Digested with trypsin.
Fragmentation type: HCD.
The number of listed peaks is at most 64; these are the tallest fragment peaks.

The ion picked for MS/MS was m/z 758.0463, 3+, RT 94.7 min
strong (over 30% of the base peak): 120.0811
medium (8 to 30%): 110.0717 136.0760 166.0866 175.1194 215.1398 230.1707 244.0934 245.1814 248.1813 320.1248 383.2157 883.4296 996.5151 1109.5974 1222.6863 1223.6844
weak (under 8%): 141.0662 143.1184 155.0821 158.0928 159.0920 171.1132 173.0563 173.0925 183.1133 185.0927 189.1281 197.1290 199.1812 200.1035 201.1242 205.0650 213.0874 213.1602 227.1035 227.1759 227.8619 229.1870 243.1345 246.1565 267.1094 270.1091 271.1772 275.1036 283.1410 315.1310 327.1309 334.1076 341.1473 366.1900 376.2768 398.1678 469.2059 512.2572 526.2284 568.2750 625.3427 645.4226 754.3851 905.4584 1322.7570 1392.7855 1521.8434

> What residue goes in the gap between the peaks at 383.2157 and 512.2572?
A gap of 129.0415 fits glutamate (E), residue mass 129.0426.

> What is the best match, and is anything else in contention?
DGFVM(ox)GEGAAVLLLEELEHAR (prob. 99%)

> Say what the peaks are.
110.07 = H immonium, 120.08 = F immonium, 143.12 = AV-CO internal, 158.09 = y1-NH3, 171.11 = AV internal, 173.06 = b2, 175.12 = y1, 199.18 = LL-CO internal, 200.10 = GAA internal, 205.07 = M(ox)G internal, 213.16 = VL internal, 215.14 = LE-CO internal, 227.18 = LL internal, 243.13 = LE internal, 244.09 = GEG internal, 246.16 = y2, 267.11 = EH internal, 315.13 = GEGA internal, 320.12 = b3, 334.11 = M(ox)GE internal, 366.19 = y3-NH3, 383.22 = y3, 512.26 = y4, 625.34 = y5, 754.39 = y6, 883.43 = y7, 996.52 = y8, 1109.60 = y9, 1222.69 = y10, 1223.68 = y10 isotope, 1392.79 = y12

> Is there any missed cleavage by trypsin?
It has none.

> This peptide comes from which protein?
beta-ketoacyl-[acyl-carrier-protein] synthase I (CG12170, Q8IGI4), residues 261 to 281; the same sequence is also encoded elsewhere (other genes: 1).

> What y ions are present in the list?
y1, y2, y3, y4, y5, y6, y7, y8, y9, y10 and y12.

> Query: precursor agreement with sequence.
The computed m/z is 758.0475; the error is therefore -1.5 ppm.